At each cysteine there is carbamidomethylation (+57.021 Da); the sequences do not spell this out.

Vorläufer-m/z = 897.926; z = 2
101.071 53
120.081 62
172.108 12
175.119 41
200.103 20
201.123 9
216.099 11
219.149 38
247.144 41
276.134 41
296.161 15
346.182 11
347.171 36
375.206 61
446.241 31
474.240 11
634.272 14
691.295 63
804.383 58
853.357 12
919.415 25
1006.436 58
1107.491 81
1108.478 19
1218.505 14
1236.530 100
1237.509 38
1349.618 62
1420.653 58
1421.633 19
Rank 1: VFQALETSDLGCGAGGGR
Match confidence: confident
Lower-ranked matches: n/a
Formula: C74H119N23O27S
Calculated monoisotopic mass: 1793.8366 Da
Explained intensity: 89%
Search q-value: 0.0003
Measured neutral mass: 1793.837 Da
Order taken from the database: V1-F2, G13-A14
Identified fragments:
ion	m/z
y13	1236.53
y12	1107.49
y8	691.30
y14	1349.62
imm F	120.08
b3	375.21
y15	1420.65
y11	1006.44
y9	804.38
imm Q	101.07
y1	175.12
b2	247.14
FQ internal	276.13
a2	219.15
FQA internal	347.17
b4	446.24
y10	919.42
QA internal	200.10
y13-H2O	1218.51
y7	634.27
QA-CO internal	172.11
y6	474.24
y4	346.18

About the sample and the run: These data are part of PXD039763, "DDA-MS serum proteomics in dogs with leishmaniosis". The material is from Canis lupus familiaris. Experimental condition: material: serum; extract: SCX elution 100 mM NH4HCO3. Digestion: trypsin. Spectra were acquired on Q Exactive.